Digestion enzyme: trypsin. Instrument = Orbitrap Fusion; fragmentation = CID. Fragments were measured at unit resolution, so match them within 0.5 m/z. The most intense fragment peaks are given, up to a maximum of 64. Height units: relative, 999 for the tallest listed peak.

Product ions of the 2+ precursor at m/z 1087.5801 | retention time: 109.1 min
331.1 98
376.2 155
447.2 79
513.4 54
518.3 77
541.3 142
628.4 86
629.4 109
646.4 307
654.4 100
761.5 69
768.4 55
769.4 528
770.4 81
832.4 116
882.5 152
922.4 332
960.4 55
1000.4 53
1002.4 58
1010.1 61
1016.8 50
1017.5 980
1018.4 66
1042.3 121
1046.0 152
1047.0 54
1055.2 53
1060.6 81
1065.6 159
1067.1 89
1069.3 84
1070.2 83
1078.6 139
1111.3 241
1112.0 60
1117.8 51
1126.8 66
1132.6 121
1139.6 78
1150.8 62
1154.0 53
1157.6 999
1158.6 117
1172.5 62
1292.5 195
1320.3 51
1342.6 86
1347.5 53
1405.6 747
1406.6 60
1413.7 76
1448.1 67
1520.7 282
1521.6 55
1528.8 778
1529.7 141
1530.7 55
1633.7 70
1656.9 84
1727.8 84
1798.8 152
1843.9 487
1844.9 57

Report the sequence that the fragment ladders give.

The precursor's neutral mass is 2173.146 Da, given m/z 1087.5801 and charge 2+.

y series from the C-terminal end, starting value H2O + H+ (19.018):
y1 376.2: +357.2 = K(+229.16)
y2 447.2: +71.0 = A
y3 518.3: +71.1 = A
y4 646.4: +128.1 = Q
y5 761.5: +115.1 = D
y6 832.4: +70.9 = A
y7 960.4: +128.0 = Q
y8 1017.5: +57.1 = G
y9 1132.6: +115.1 = D
y10 1292.5: +159.9 = C(+57.02)
y11 1405.6: +113.1 = L/I
y12 1520.7: +115.1 = D
y13 1633.7: +113.0 = L/I
y15 1843.9: +210.2 = maybe L/I + P; order not shown
Whole peptide (MH+) minus the last y ion: 330.3 = T with the terminal +229.16

b series | from N-terminus | start H+ (1.007):
b1 331.1: +330.1 = T with the terminal +229.16
b3 541.3: +210.2 = maybe L/I + P; order not shown
b4 654.4: +113.1 = L/I
b5 769.4: +115.0 = D
b6 882.5: +113.1 = L/I
b8 1157.6: +275.1 = maybe C(+57.02) + D, or F + Q, or M(+15.99) + Q; order not shown
b10 1342.6: +185.0 = maybe A + N, or G + Q; order not shown
b11 1413.7: +71.1 = A
b12 1528.8: +115.1 = D
b13 1656.9: +128.1 = Q
b14 1727.8: +70.9 = A
b15 1798.8: +71.0 = A
From the final b ion to the whole peptide (MH+ minus water): 357.3 = K(+229.16)

Result: [TMT6plex]-T[gap 210.2]LDLC[Carbamidomethyl]DGQADQAAK[TMT6plex], incomplete where a mass is shown. Any L could be I.

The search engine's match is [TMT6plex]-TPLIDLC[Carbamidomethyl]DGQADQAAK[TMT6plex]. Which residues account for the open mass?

PL weighs 210.137, for the gap of 210.2.
The whole peptide comes to 2173.145 Da, against 2173.146 measured.

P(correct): 99%
Peak labels: {"376.2": "y1+", "447.2": "y2+", "518.3": "y3+", "646.4": "y4+", "761.5": "y5+", "832.4": "y6+", "960.4": "y7+", "1017.5": "y8+", "1132.6": "y9+", "1292.5": "y10+", "1405.6": "y11+", "1520.7": "y12+", "1633.7": "y13+", "1843.9": "y15+", "922.4": "y15++", "331.1": "b1+", "541.3": "b3+", "654.4": "b4+", "769.4": "b5+", "882.5": "b6+", "1157.6": "b8+", "1342.6": "b10+", "1413.7": "b11+", "1528.8": "b12+", "1656.9": "b13+", "1727.8": "b14+", "1798.8": "b15+", "628.4": "y4-H2O+", "629.4": "y4-NH3+", "1000.4": "y8-NH3+", "1139.6": "b8-H2O+", "513.4": "a3+", "1078.6": "precursor-H2O++", "770.4": "b5+ M+1", "1018.4": "y8+ M+1", "1158.6": "b8+ M+1", "1406.6": "y11+ M+1", "1521.6": "y12+ M+1", "1529.7": "b12+ M+1", "1844.9": "y15+ M+1"}